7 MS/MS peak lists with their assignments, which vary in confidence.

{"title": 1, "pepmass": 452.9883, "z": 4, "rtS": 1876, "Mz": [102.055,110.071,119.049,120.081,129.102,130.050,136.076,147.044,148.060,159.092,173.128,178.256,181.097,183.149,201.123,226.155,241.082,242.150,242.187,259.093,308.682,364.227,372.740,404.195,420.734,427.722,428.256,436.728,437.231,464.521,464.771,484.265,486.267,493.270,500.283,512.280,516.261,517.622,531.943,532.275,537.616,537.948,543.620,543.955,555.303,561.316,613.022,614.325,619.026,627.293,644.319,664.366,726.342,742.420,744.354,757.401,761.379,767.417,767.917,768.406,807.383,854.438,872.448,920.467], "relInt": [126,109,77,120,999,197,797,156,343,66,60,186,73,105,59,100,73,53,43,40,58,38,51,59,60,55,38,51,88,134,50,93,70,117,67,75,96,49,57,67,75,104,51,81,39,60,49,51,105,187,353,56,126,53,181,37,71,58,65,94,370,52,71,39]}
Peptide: YQRLMDIKSRLEQE (prob. 90%)
Elemental formula: C77H129N23O25S
Mass error: -0.5 ppm
Bonds covered: 6 of 13
From protein: Keratin, type I cytoskeletal 19 (KRT19, P08727)
Measured neutral mass: 1807.924 Da
Assignments: y_1 (148.060), y_6 (761.379), b_4 (561.316), b_6 (807.383), b_6^2 (404.195), b_7 (920.467), b_12^2 (767.417), y_1-H2O (130.050), y_2-NH3 (259.093), y_6-NH3 (744.354), y_7-NH3 (872.448), y_7-NH3^2 (436.728), y_8-NH3^2 (493.270), int(SRLE) (486.267), int(RLMD) (516.261), Imm-E (102.055), Imm-Y (136.076), b_12^2+i (767.917)

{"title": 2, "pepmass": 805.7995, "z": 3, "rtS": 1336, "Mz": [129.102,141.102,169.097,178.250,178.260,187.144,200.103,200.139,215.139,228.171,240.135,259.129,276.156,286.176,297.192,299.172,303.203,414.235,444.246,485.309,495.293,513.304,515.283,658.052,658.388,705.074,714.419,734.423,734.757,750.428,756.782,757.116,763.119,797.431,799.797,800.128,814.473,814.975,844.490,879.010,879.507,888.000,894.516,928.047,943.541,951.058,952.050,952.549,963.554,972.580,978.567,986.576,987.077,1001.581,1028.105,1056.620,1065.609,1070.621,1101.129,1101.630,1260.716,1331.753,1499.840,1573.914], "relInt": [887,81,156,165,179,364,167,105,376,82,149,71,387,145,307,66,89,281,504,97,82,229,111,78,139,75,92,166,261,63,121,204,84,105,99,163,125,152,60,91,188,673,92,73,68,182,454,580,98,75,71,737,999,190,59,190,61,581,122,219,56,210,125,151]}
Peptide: TLAQVKPSGKTHQIRAALAPAKE (prob. 90%)
Elemental formula: C106H183N33O31
Mass error: +0.4 ppm
Bonds covered: 9 of 22
From protein: Treacle protein (TCOF1, Q13428)
Measured neutral mass: 2414.377 Da
Assignments: y_2 (276.156), y_4 (444.246), y_5 (515.283), y_17^2 (888.000), y_18^2 (952.050), y_19^2 (1001.581), y_20^2 (1065.609), y_21^2 (1101.129), y_21^3 (734.423), b_2 (215.139), b_3 (286.176), b_4 (414.235), b_5 (513.304), b_17^2 (894.516), b_18^2 (951.058), b_19^2 (986.576), b_21^2 (1070.621), y_2-NH3 (259.129), y_18-NH3^2 (943.541), b_5-H2O (495.293), b_15-H2O^2 (814.473), a_2 (187.144), a_5 (485.309), parent-H2O^3 (799.797), parent-NH3^3 (800.128), int(AP-CO) (141.102), int(AP) (169.097), int(AQ) (200.103), int(AK) (200.139), int(VK) (228.171), int(APA) (240.135), int(PAK) (297.192), int(AQV) (299.172), y_21^3+i (734.757), b_15-H2O^2+i (814.975), y_18^2+i (952.549), b_19^2+i (987.077), y_21^2+i (1101.630)

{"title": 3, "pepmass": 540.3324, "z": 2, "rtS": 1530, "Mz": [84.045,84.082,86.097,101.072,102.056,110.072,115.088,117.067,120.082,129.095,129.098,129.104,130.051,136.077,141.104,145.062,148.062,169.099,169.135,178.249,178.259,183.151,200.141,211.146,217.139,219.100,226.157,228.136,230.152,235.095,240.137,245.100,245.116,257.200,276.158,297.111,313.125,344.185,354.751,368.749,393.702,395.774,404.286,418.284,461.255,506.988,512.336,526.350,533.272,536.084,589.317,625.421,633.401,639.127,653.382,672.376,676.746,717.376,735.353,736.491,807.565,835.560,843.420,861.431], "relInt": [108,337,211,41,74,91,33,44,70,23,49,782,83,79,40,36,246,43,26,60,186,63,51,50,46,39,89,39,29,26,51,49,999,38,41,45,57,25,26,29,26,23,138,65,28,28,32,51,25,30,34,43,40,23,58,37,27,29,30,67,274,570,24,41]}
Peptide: QRKIPLVPE (prob. 85%)
Elemental formula: C49H86N14O13
Mass error: +0.3 ppm
Bonds covered: 4 of 8
From protein: Ribosomal protein uL30-like (RPL7L1, Q6DKI1)
Measured neutral mass: 1078.650 Da
Assignments: y_1 (148.062), y_2 (245.116), y_3 (344.185), b_4 (526.350), b_6 (736.491), b_6^2 (368.749), b_7 (835.560), b_7^2 (418.284), y_1-H2O (130.051), a_1 (101.072), a_7 (807.565), Imm-E-H2O (84.045), Imm-K-NH3 (84.082), Imm-L/I (86.097), Imm-E (102.056)

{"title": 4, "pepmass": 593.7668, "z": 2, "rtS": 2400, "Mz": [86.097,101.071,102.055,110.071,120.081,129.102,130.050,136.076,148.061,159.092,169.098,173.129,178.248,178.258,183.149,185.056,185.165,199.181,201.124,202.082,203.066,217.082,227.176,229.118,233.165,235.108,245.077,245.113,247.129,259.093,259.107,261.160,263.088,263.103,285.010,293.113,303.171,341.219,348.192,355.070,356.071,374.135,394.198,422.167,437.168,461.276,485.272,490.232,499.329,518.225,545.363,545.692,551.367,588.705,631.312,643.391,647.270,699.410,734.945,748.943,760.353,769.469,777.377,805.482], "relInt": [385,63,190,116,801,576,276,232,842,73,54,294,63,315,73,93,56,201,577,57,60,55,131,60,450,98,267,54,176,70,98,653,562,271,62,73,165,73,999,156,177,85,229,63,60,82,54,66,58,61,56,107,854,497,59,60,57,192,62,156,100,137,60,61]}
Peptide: LLNSGYEFDE (prob. 95%)
Elemental formula: C53H75N11O20
Mass error: +0.1 ppm
Bonds covered: 6 of 9
From protein: ATP synthase F(1) complex subunit gamma, mitochondrial (ATP5F1C, P36542)
Measured neutral mass: 1185.519 Da
Assignments: y_1 (148.061), y_2 (263.088), b_2 (227.176), b_3 (341.219), b_5 (485.272), b_7 (777.377), y_1-H2O (130.050), y_2-H2O (245.077), b_6-NH3 (631.312), b_7-NH3 (760.353), a_2 (199.181), int(NSGY) (422.167), int(SGYE) (437.168), Imm-L/I (86.097), Imm-E (102.055), Imm-F (120.081), Imm-Y (136.076)

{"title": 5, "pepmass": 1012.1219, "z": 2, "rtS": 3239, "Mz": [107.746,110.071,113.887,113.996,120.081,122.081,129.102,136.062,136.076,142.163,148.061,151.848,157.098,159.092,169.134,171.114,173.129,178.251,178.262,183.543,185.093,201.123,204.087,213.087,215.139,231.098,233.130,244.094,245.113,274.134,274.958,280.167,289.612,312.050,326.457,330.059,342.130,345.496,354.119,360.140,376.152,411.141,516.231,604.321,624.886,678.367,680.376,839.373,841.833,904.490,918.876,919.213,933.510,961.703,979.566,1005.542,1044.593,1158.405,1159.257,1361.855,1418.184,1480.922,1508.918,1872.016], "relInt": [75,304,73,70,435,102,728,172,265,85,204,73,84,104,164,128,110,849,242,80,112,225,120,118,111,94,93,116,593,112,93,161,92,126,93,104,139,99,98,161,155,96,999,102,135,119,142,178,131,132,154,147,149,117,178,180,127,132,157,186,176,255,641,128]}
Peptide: no peptide assigned
Measured neutral mass: 2022.229 Da

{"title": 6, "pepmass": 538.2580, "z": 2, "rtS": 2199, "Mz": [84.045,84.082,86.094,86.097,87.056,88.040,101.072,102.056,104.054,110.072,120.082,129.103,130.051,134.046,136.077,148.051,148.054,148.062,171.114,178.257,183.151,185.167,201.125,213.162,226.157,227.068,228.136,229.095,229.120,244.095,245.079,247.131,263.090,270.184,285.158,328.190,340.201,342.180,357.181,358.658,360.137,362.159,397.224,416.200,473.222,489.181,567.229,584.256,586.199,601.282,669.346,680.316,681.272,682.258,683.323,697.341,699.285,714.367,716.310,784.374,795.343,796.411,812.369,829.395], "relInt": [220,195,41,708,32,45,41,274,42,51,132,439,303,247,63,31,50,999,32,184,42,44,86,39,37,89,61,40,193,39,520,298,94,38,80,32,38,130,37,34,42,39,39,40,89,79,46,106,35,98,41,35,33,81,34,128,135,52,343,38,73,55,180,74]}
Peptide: LNNMQDLVE (prob. 98%)
Elemental formula: C44H74N12O17S
Mass error: -0.1 ppm
Bonds covered: 7 of 8
From protein: Keratin, type II cytoskeletal 2 epidermal (KRT2, P35908)
Measured neutral mass: 1074.501 Da
Assignments: y_1 (148.062), y_2 (247.131), b_2 (228.136), b_3 (342.180), b_4 (473.222), b_5 (601.282), b_6 (716.310), b_7 (829.395), y_1-H2O (130.051), y_2-H2O (229.120), b_5-NH3 (584.256), b_6-NH3 (699.285), b_7-NH3 (812.369), int(LV-CO) (185.167), int(LV) (213.162), int(NN) (229.095), int(QD) (244.095), int(DLV) (328.190), int(QDL) (357.181), int(NNM) (360.137), int(NMQD) (489.181), Imm-E-H2O (84.045), Imm-L/I (86.097), Imm-N (87.056), Imm-D (88.040), Imm-Q (101.072), Imm-E (102.056), Imm-M (104.054)

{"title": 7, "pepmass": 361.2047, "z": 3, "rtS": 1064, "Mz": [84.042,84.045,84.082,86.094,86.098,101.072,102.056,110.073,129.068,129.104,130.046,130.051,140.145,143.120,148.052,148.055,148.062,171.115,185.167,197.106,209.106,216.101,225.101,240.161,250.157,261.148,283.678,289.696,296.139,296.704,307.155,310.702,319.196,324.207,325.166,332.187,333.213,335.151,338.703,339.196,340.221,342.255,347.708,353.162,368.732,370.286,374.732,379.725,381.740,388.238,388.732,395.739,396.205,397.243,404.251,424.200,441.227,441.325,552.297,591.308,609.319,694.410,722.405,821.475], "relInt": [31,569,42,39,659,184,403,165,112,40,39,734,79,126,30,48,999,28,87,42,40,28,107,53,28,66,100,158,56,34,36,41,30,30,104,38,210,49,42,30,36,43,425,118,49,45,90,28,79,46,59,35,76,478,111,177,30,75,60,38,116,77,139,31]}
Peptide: no confident match
Measured neutral mass: 1080.592 Da

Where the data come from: This sample is of Homo sapiens origin. The study examines how ACAD10 and ACAD11 metabolize 4-hydroxy fatty acids and how ACAD10 is internally cleaved during maturation. This dataset contains proteomic analysis of HA-tagged ACAD10 pulled down from HepG2 cells, used to map the internal cleavage site of ACAD10 by searching with trypsin or GluC (semi-specific) digestion settings. Sample details: material: cell lysate affinity pull-down; extract: anti-HA pull-down. The enzyme used for digestion was Glu-C. Instrument used: Orbitrap Fusion Lumos. Fragmentation used: HCD.